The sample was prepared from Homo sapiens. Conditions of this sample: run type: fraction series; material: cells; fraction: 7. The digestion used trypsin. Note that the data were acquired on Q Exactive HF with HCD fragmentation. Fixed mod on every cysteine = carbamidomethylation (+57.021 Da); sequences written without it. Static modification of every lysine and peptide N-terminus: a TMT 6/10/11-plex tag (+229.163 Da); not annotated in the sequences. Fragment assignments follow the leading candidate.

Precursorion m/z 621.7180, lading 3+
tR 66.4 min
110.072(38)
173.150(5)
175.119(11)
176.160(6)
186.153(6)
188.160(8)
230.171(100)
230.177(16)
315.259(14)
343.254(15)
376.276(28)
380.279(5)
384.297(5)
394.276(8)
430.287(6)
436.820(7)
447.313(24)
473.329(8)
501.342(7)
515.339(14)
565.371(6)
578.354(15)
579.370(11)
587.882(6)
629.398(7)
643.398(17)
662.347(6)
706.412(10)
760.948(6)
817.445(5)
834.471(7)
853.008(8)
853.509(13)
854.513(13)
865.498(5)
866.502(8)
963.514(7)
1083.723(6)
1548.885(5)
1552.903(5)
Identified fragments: [(230.171, "intact tag"), (315.259, "a1+"), (343.254, "b1+"), (376.276, "y1+"), (394.276, "b3++"), (430.287, "b2+"), (447.313, "y2+"), (515.339, "b5++"), (578.354, "y3+"), (579.370, "b6++"), (643.398, "b7++"), (706.412, "y4+"), (760.948, "y9++"), (817.445, "y5-NH3+"), (834.471, "y5+"), (963.514, "y6+")]
Call: ISKLEQQMAK - firm
Formula: C74[13C]12H150N17[15N]3O22S; Monoisotopic mass: 1862.1268 Da; Precursor error: +2.9 ppm; Backbone bonds with an ion: 9 of 9; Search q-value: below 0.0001; Protein's organism: Homo sapiens; Order not fixed by the main ion series: none